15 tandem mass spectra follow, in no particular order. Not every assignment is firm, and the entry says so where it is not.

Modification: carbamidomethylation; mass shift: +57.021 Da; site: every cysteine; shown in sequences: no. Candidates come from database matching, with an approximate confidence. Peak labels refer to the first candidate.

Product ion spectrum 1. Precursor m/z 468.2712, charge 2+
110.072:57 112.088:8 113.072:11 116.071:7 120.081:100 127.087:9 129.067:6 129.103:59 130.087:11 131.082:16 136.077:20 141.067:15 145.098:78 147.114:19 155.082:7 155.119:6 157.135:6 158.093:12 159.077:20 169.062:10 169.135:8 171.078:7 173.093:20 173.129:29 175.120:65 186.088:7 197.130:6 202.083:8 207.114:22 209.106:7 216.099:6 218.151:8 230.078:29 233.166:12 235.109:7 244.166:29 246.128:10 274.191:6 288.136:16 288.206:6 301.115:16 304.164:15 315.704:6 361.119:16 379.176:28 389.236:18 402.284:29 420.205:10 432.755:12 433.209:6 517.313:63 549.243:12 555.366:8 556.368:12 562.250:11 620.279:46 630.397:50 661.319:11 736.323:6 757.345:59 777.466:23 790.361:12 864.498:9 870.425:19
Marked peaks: no ion series assigned
Match: no confident match
Measured neutral mass: 934.528 Da

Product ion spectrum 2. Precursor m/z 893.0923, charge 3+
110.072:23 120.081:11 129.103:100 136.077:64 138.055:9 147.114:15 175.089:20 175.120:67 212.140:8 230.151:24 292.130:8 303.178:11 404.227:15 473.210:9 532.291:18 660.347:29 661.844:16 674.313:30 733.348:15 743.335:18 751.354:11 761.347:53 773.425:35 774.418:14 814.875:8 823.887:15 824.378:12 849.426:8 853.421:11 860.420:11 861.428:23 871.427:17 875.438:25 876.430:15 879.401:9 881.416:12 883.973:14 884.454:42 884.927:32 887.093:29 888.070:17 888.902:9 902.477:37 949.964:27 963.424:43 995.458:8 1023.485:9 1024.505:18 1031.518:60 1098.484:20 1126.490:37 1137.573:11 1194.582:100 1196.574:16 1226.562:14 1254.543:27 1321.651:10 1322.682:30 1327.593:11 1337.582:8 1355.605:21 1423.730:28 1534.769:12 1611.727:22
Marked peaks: no ion series assigned
Match: unidentified
Measured neutral mass: 2676.255 Da

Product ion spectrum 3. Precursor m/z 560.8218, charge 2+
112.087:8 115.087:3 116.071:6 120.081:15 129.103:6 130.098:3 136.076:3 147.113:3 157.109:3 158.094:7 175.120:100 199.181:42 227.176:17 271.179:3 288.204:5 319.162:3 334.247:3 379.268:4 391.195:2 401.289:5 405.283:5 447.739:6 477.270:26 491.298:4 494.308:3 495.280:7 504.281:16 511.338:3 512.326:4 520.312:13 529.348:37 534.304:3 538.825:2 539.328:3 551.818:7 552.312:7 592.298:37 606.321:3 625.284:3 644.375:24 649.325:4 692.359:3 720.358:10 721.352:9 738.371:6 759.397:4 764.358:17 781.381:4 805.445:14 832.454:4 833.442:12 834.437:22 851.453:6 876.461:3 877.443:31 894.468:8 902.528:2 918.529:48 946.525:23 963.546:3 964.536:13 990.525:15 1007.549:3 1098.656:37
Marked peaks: no ion series assigned
Match: no peptide assigned
Measured neutral mass: 1119.629 Da

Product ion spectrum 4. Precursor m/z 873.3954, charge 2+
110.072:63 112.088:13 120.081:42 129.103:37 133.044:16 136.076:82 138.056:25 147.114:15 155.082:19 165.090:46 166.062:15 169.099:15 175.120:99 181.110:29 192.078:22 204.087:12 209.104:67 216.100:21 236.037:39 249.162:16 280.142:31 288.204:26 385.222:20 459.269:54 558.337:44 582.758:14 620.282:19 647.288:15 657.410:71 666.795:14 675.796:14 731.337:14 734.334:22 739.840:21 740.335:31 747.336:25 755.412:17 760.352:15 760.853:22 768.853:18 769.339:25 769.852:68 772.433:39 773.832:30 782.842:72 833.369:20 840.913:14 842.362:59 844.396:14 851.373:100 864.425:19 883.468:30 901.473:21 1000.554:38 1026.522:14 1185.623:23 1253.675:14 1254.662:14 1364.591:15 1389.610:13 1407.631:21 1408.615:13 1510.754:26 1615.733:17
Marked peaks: no ion series assigned
Match: unidentified
Measured neutral mass: 1744.776 Da

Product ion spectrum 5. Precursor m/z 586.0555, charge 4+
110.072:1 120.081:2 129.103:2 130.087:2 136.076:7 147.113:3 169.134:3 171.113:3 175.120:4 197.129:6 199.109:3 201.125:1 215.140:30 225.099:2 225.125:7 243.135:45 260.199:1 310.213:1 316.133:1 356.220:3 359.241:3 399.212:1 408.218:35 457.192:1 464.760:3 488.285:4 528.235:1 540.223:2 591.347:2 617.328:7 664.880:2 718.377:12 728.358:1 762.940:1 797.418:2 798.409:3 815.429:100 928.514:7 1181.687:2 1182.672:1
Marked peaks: immonium H 110.072 | immonium F 120.081 | y(1)-H2O 129.103 | y(1)-NH3 130.087 | immonium Y 136.076 | y(1) 147.113 | b(2) 225.099 | y(2) 260.199 | b(5) 540.223 | y(10)++ 591.347 | y(11)++ 664.880 | y(13)++ 762.940 | y(10) 1181.687
Match: SHPAM[Oxidation]YNPVFPMNNRPIVIK
Assignment confidence: 90%
Next best: none
Modified residues: oxidation on M5
Chemical formula: C106H165N29O27S2
Theoretical neutral mass: 2340.1871 Da
Error: +2.5 ppm
Measured neutral mass: 2340.193 Da

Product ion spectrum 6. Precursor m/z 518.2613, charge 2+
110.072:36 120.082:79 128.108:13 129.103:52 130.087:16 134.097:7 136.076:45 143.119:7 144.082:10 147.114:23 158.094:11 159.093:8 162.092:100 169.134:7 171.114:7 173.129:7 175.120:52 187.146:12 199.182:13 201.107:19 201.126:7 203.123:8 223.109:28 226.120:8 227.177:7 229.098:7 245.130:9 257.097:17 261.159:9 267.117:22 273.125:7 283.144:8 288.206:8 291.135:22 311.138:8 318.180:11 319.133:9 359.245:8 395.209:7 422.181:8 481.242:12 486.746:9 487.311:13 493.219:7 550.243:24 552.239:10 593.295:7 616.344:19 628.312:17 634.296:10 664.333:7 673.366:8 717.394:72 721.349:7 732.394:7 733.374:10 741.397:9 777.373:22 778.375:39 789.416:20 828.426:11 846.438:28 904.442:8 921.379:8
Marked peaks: no ion series assigned
Match: unidentified
Measured neutral mass: 1034.508 Da

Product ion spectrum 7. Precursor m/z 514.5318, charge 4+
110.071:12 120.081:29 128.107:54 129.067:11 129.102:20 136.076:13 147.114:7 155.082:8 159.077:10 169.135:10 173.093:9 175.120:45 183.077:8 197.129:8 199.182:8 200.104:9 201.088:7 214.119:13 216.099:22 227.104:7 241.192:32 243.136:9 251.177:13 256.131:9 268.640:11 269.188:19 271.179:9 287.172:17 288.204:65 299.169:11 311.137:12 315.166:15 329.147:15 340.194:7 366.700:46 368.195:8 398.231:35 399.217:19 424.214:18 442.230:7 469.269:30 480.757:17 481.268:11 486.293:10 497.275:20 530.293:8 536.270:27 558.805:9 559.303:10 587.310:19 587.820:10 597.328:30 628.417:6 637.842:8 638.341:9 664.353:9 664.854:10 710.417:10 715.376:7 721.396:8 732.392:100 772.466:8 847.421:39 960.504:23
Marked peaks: no ion series assigned
Match: no peptide assigned
Measured neutral mass: 2054.098 Da

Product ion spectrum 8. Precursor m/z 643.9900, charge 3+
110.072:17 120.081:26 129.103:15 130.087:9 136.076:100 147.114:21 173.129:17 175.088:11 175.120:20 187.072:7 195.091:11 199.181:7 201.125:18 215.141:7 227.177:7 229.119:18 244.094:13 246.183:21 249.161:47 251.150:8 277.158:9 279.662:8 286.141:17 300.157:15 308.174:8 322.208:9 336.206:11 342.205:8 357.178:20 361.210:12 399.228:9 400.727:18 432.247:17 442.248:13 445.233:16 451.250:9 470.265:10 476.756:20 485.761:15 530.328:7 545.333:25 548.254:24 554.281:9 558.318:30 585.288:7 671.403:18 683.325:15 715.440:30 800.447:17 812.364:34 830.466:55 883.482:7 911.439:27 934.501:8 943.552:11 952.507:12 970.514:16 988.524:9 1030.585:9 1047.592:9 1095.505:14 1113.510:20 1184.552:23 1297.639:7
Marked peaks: no ion series assigned
Match: no reliable match
Measured neutral mass: 1928.948 Da

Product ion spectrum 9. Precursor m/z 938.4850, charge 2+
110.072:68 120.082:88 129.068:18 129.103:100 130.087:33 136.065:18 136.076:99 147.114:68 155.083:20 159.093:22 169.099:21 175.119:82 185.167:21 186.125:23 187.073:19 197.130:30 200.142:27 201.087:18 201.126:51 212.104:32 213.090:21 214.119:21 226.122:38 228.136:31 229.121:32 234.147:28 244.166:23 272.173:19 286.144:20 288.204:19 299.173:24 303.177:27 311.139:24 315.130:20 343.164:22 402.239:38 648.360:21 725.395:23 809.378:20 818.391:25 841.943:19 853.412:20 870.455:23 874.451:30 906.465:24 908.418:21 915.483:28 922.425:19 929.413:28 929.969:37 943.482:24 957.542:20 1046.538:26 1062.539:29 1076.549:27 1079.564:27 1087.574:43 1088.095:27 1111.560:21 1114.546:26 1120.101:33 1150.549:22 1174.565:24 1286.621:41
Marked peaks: no ion series assigned
Match: unidentified
Measured neutral mass: 1874.955 Da

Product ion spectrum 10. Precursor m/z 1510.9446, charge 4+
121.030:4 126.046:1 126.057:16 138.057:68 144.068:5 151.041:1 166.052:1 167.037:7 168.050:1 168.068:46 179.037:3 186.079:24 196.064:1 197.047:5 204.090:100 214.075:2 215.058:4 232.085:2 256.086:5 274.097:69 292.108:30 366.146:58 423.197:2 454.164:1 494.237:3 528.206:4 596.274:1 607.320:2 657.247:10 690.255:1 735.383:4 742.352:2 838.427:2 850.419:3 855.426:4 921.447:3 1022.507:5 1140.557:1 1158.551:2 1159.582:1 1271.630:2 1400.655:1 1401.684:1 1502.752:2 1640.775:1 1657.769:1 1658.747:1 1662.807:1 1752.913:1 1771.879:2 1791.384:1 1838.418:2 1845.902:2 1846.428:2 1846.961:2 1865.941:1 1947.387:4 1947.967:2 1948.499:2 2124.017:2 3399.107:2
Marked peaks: no ion series assigned
Match: unassigned
Measured neutral mass: 6039.749 Da

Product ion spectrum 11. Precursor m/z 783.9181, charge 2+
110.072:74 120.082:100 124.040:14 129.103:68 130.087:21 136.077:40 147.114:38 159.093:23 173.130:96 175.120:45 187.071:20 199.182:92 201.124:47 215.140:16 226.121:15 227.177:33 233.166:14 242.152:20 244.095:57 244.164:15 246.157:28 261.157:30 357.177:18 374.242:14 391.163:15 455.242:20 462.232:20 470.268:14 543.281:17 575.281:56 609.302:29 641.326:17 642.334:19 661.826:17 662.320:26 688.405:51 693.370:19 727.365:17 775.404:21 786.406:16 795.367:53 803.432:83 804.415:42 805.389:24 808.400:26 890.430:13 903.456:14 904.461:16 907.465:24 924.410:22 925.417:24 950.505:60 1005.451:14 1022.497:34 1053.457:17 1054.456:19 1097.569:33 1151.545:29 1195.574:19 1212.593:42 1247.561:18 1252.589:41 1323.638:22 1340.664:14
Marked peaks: no ion series assigned
Match: unassigned
Measured neutral mass: 1565.822 Da

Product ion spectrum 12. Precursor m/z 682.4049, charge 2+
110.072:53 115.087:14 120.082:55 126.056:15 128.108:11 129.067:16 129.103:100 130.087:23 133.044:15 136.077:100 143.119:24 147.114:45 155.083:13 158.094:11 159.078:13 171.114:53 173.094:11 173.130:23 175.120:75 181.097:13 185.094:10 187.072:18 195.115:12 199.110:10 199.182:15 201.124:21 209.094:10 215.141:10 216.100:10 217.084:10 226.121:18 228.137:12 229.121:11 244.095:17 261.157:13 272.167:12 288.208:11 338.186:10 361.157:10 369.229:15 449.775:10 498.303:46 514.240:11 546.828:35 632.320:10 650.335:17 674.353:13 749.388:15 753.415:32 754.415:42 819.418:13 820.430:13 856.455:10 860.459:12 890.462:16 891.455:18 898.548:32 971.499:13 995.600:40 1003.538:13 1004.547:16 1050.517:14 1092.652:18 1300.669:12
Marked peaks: y(1)-H2O 129.103 | y(1)-NH3 130.087 | a(2) 143.119 | y(1) 147.114 | b(2) 171.114 | y(2) 261.157 | y(8)++ 449.775 | y(9)++ 498.303 | y(10)++ 546.828 | y(8) 898.548 | y(9) 995.600 | y(10) 1092.652
Match: VATPPPSVLQLNK
Assignment confidence: 90%
Next best: none
Modified residues: none
Chemical formula: C62H106N16O18
Theoretical neutral mass: 1362.7871 Da
Error: +6.0 ppm
Measured neutral mass: 1362.795 Da

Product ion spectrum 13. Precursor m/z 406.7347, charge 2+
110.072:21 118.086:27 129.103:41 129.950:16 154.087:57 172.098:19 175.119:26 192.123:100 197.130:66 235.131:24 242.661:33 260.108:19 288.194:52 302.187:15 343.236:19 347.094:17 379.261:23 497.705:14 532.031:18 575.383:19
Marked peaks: no ion series assigned
Match: no reliable match
Measured neutral mass: 811.455 Da

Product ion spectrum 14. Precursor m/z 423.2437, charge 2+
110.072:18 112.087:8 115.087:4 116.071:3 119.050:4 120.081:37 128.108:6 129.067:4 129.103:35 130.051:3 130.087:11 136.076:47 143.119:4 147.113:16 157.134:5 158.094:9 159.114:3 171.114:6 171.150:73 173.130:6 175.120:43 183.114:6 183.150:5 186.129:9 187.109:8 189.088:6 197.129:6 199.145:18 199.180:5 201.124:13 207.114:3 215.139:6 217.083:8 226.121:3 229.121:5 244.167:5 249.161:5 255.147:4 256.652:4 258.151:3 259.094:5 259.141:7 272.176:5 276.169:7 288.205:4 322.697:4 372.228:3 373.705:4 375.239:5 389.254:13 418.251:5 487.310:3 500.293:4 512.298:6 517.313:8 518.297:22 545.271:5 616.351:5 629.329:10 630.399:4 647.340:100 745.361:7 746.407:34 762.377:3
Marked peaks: immonium R-NH3 112.087 | y(1)-NH3 158.094 | a(2) 171.150 | y(1) 175.120 | int. LT-H2O 197.129 | b(2) 199.145 | int. VE-CO 201.124 | int. LT 215.139 | int. VE 229.121 | int. EE 259.094 | y(2)-NH3 259.141 | y(2) 276.169 | y(3)-NH3 372.228 | y(6)++ 373.705 | y(3) 389.254 | y(4) 518.297 | y(5)-H2O 629.329 | y(5) 647.340 | y(6) 746.407
Match: VVEELTR
Assignment confidence: 98%
Next best: none
Modified residues: none
Chemical formula: C36H64N10O13
Theoretical neutral mass: 844.4654 Da
Error: +8.8 ppm
Measured neutral mass: 844.473 Da

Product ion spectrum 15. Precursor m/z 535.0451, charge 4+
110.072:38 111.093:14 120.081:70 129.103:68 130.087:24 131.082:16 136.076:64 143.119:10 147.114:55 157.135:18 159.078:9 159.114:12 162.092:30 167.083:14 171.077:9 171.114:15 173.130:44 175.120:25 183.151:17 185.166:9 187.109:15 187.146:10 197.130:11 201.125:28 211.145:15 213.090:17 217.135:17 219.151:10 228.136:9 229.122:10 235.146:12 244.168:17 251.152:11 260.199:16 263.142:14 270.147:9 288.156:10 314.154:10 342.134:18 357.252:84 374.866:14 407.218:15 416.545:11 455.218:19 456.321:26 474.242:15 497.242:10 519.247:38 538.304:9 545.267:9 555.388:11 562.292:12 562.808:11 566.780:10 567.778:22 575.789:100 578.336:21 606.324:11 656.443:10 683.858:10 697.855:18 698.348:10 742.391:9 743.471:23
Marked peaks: no ion series assigned
Match: unidentified
Measured neutral mass: 2136.151 Da

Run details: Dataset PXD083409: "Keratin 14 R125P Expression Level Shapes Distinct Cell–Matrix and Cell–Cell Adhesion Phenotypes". Derived from Homo sapiens. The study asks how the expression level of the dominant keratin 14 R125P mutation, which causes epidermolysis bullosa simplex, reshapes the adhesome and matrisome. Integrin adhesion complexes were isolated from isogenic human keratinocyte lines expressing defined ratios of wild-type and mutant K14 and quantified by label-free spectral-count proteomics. Digestion: trypsin. Acquisition instrument: Q Exactive HF.